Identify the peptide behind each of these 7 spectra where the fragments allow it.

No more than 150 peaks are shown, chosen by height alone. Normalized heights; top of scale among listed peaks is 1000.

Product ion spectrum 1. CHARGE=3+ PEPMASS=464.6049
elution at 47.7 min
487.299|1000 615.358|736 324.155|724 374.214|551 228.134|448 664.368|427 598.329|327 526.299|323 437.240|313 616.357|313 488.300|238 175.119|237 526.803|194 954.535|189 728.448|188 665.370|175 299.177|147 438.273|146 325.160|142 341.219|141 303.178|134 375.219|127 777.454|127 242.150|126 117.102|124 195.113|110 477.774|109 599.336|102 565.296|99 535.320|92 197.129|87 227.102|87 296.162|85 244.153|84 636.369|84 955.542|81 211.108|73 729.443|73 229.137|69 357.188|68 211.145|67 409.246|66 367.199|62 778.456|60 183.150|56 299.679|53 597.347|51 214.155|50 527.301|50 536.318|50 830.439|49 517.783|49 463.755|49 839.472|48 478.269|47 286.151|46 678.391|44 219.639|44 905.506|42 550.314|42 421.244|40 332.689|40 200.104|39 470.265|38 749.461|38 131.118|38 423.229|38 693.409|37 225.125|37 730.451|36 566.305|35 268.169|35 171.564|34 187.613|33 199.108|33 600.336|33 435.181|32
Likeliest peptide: VQLPPEIQLAQR
Confidence in the match: almost certain, 99%
Mass error: -0.3 ppm
Order not fixed by the main ion series: V1-Q2
Annotation: y1 (175.12), internal LP-CO (183.15), y3++ (187.61), internal PP (195.11), internal PE-CO (199.11), internal AQ (200.10), b2-NH3 (211.11), internal LP (211.15), internal QL-CO (214.16), internal PE (227.10), b2 (228.13), b2 iso1 (229.14), internal QL (242.15), y4++ (244.15), y2-NH3 (286.15), y2 (303.18), internal PPE (324.16), internal PPE iso1 (325.16), b3 (341.22), y3-NH3 (357.19), y3 (374.21), y3 iso1 (375.22), b4-NH3 (421.24), internal LPPE (437.24), b4 (438.27), y4-NH3 (470.27), y8++ (477.77), y4 (487.30), y4 iso1 (488.30), y9-NH3++ (517.78), y9++ (526.30), y9++ iso1 (526.80), y9++ iso2 (527.30), b5 (535.32), internal PPEIQ (565.30), y5-NH3 (598.33), y5-NH3 iso1 (599.34), y5-NH3 iso2 (600.34), y5 (615.36), y5 iso1 (616.36), a6 (636.37), b6 (664.37), b6 iso1 (665.37), y6 (728.45), a7 (749.46), b7 (777.45), b7 iso1 (778.46), y7-H2O (839.47), b8 (905.51), y8 (954.54), y8 iso1 (955.54)

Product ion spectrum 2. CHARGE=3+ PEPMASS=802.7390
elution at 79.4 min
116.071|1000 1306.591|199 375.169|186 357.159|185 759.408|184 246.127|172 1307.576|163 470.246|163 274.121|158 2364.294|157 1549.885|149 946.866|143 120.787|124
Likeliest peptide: C[+57.0215]LTIITGLPIPDHLDC[+57.0215]TEQLP
Confidence in the match: about even, 60%
Annotation: y1 (116.07), a2 (246.13), b2 (274.12), b3-H2O (357.16), b3 (375.17), b4-H2O (470.25), b7 (759.41), y11-H2O (1306.59), y11-NH3 (1307.58)

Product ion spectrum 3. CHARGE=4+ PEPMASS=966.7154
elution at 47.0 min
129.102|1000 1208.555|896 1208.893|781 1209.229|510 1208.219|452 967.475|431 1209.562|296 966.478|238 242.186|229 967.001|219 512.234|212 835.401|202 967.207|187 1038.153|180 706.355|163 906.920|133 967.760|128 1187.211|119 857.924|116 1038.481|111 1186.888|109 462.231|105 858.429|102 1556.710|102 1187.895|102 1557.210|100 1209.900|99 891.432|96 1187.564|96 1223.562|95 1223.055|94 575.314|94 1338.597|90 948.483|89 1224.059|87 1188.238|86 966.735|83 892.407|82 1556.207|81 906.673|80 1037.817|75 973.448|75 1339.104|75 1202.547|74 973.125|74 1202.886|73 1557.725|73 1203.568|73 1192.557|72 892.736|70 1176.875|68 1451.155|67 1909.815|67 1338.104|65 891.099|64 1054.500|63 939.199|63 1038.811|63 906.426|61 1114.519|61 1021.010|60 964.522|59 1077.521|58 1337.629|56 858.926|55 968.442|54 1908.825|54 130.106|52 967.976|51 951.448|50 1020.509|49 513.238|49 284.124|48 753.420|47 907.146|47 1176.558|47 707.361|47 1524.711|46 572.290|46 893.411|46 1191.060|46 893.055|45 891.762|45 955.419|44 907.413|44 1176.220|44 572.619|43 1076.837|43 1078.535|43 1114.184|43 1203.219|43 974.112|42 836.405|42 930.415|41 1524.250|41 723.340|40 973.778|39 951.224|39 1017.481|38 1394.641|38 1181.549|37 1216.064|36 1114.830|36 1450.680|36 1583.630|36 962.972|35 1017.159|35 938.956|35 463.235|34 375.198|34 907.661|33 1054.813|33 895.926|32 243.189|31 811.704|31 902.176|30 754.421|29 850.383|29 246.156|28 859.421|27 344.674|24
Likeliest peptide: LKPGEIDPNPETKPARPDPIDM[+15.9949]DEDELEMLSEAR
Confidence in the match: highly likely, 90%
Mass error: +2.2 ppm
Order not fixed by the main ion series: L1-K2, P3-D7, P8-N9, P10-E11, T12-K13, P14-D18, P19-D21, M22-E24, A33-R34
Annotation: b2 (242.19), b2 iso1 (243.19), y2 (246.16), internal PGE (284.12), y6-H2O++ (344.67), y3 (375.20), y4 (462.23), y4 iso1 (463.24), internal PGEID (512.23), internal PGEID iso1 (513.24), y5 (575.31), y6 (706.36), y6 iso1 (707.36), b7 (753.42), b7 iso1 (754.42), y7 (835.40), y7 iso1 (836.41), y32++++ (906.43), y32++++ iso1 (906.67), y32++++ iso2 (906.92), y8 (948.48), b9 (964.52), y27+++ (1037.82), y27+++ iso1 (1038.15), y27+++ iso2 (1038.48), y27+++ iso3 (1038.81), y9 (1077.52), y10 (1192.56), y32+++ (1208.22), y32+++ iso1 (1208.56), y32+++ iso2 (1208.89), y32+++ iso3 (1209.23), y21++ (1223.06), y21++ iso1 (1223.56), y21++ iso2 (1224.06), y23++ (1337.63), y25++ (1450.68), y27++ (1556.21), y27++ iso1 (1556.71), y27++ iso2 (1557.21), y13 (1583.63), y16 (1908.83), y16 iso1 (1909.82)

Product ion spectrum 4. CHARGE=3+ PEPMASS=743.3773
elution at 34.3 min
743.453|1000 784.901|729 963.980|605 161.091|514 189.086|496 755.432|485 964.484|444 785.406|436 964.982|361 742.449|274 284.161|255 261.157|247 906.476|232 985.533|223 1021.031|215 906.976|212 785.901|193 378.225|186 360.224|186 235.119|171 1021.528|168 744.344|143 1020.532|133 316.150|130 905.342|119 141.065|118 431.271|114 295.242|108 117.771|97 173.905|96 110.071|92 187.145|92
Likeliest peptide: TSLDSGVPHYSVTEPQVAVNK
Confidence in the match: highly likely, 90%
Mass error: -0.9 ppm
Order not fixed by the main ion series: T1-S2, S5-V7, P8-V12, T13-E14, P15-A18, N20-K21
Annotation: H immonium (110.07), a2 (161.09), b2 (189.09), internal PH (235.12), y2 (261.16), b3-H2O (284.16), internal SLD (316.15), y3 (360.22), y7++ (378.23), y7 (755.43), y14++ (784.90), y14++ iso1 (785.41), y14++ iso2 (785.90), y17++ (906.48), y17++ iso1 (906.98), y18++ (963.98), y18++ iso1 (964.48), y18++ iso2 (964.98), y9 (985.53), y19++ (1020.53), y19++ iso1 (1021.03), y19++ iso2 (1021.53)

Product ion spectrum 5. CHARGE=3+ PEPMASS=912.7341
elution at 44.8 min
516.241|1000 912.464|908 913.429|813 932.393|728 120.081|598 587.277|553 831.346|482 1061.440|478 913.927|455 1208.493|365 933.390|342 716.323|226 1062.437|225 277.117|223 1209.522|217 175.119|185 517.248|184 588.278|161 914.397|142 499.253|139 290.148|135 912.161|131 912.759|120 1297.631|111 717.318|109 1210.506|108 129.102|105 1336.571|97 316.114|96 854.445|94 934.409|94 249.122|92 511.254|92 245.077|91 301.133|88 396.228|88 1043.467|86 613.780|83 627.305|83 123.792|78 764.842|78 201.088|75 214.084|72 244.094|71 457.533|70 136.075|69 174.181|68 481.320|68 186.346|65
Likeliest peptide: GSSPGIQDTLEAEDGAFETDEAPEDR
Confidence in the match: highly likely, 90%
Mass error: +4.5 ppm
Order not fixed by the main ion series: G1-I6, D8-D14, G15-A16, P23-E24
Annotation: F immonium (120.08), y1 (175.12), internal EA (201.09), b3-H2O (214.08), internal QD (244.09), internal ED (245.08), internal FE-CO (249.12), internal FE (277.12), y2 (290.15), internal AED (316.11), internal PGIQ (396.23), b6 (499.25), internal PGIQD (511.25), y4 (516.24), y4 iso1 (517.25), y5 (587.28), y5 iso1 (588.28), b7 (627.31), y6 (716.32), y7 (831.35), y8-H2O (914.40), y8 (932.39), y8 iso1 (933.39), y9 (1061.44), y9 iso1 (1062.44), y10 (1208.49), y12 (1336.57)

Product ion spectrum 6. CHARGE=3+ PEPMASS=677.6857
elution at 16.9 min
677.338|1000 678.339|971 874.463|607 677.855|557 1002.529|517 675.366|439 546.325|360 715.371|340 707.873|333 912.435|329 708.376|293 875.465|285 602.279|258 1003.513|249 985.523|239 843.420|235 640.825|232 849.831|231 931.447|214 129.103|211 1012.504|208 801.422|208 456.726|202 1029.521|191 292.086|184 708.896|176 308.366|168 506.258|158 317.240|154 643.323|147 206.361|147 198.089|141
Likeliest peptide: KQSEELQSVQAQEGALGTK
Confidence in the match: highly likely, 90%
Mass error: +3.6 ppm
Order not fixed by the main ion series: K1-E5, L6-Q7, S8-V9, A11-Q12, G14-K19
Annotation: y1-H2O (129.10), b8-H2O++ (456.73), b9-H2O++ (506.26), y6 (546.33), b5 (602.28), y7 (675.37), b7 (843.42), y9 (874.46), y9 iso1 (875.47), b8-H2O (912.44), y10 (1002.53), b9-NH3 (1012.50), b9 (1029.52)

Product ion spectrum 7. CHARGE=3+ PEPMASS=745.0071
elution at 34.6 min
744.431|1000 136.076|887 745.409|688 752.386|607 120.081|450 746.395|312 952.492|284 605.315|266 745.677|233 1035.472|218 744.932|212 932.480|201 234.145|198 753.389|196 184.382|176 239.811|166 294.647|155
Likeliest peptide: YGFNSHQGTSDSSLFLEESK
Confidence in the match: highly likely, 90%
Mass error: +1.1 ppm
Order not fixed by the main ion series: G2-S12, S13-L14, L16-E18, S19-K20
Annotation: F immonium (120.08), Y immonium (136.08), y2 (234.15), y5-NH3++ (294.65), y5 (605.32), y6 (752.39), y6 iso1 (753.39), y8 (952.49), y19++ (1035.47)

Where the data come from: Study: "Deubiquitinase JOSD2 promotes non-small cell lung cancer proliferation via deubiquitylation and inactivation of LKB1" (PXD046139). Sampled organism(s): Homo sapiens. The study asks how the deubiquitinase JOSD2 promotes non-small cell lung cancer growth, and it identifies LKB1 as a substrate whose kinase activity JOSD2 suppresses. Proteins were proteolysed with trypsin. Setup: Q Exactive Plus, HCD.